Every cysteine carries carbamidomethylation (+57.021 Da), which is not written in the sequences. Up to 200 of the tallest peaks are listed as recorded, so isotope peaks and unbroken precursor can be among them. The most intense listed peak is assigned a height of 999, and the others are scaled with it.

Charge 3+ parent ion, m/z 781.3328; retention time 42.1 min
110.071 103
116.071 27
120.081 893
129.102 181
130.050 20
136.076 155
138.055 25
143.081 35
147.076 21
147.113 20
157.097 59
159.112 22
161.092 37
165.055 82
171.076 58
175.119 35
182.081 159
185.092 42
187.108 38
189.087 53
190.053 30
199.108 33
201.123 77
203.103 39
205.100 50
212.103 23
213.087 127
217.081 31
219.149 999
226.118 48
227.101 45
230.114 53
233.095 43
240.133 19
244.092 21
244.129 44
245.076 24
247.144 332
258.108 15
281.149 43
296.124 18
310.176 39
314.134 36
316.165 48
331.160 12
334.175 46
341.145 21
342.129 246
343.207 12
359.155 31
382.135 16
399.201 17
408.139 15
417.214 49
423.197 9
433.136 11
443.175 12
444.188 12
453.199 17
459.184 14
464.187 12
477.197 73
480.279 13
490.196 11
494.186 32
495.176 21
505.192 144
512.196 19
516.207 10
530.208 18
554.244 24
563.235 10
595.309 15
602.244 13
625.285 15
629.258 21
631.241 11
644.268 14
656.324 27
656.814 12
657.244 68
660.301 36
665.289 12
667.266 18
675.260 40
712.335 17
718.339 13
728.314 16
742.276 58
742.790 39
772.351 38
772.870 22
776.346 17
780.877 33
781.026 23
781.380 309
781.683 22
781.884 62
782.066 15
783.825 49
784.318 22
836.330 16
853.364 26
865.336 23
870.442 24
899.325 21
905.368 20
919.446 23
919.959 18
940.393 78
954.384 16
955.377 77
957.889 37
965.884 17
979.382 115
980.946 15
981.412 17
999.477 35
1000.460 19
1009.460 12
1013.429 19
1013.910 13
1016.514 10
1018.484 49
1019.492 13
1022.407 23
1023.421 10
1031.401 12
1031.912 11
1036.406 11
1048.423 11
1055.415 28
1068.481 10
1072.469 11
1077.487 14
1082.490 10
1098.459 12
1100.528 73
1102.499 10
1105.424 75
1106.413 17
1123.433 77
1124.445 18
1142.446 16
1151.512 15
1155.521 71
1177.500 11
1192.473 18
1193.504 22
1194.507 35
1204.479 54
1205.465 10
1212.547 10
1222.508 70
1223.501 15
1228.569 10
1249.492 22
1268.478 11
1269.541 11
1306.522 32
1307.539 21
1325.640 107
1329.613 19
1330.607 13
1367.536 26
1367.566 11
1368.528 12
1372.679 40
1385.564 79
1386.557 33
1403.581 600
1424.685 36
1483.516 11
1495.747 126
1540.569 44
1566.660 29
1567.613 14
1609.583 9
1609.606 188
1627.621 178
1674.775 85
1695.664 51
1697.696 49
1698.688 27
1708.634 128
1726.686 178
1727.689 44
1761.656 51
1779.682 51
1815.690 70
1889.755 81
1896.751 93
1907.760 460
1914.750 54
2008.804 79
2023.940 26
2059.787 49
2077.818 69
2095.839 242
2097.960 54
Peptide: FVSTPDEYPGGHDREDDGSVY (prob. 99%)
Formula: C101H140N26O39; Calculated monoisotopic mass: 2340.9771 Da; Precursor mass error: -0.2 ppm; Intensity explained: 53%; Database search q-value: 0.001; Protein match: Synemin (Synm, Q70IV5); Position in protein: 831-851; Residues the ladder does not order: F1-V2, P5-D6, R14-S19
Annotation: {"110.071": "immonium H", "120.081": "immonium F", "136.076": "immonium Y", "159.112": "VS-CO internal", "161.092": "ST-CO internal", "171.076": "ST-H2O internal", "182.081": "y1+", "185.092": "PD-CO internal", "187.108": "VS internal", "189.087": "ST internal", "199.108": "TP internal", "212.103": "PGG internal", "213.087": "PD internal", "217.081": "DE-CO internal", "219.149": "a2+", "226.118": "GSV-H2O internal", "244.129": "GSV internal", "245.076": "DE internal", "247.144": "b2+", "281.149": "y2+", "296.124": "TPD-H2O internal", "314.134": "TPD internal", "316.165": "b3-H2O+", "334.175": "b3+", "342.129": "PDE internal", "359.155": "DGSV internal", "408.139": "DEY internal", "417.214": "b4-H2O+", "443.175": "TPDE internal", "464.187": "PGGHD internal", "505.192": "PDEY internal", "516.207": "DRED internal", "602.244": "PDEYP internal", "776.346": "b7+", "783.825": "y14++", "940.393": "y8+", "954.384": "y17++", "979.382": "b18-NH3++", "1022.407": "b19-H2O++", "1048.423": "y19++", "1055.415": "y9+", "1192.473": "y10+", "1249.492": "y11+", "1269.541": "b12-H2O+", "1306.522": "y12+", "1385.564": "y13-H2O+", "1386.557": "y13-H2O+ 13C", "1403.581": "y13+", "1566.660": "y14+", "1695.664": "y15+", "1889.755": "y17-H2O+", "1907.760": "y17+", "2008.804": "y18+", "2077.818": "y19-H2O+", "2095.839": "y19+"}

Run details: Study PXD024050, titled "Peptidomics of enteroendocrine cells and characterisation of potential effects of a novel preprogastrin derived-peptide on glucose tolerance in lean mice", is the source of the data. Organism of origin: Mus musculus. No protease was added before measurement. Data acquired on Q Exactive.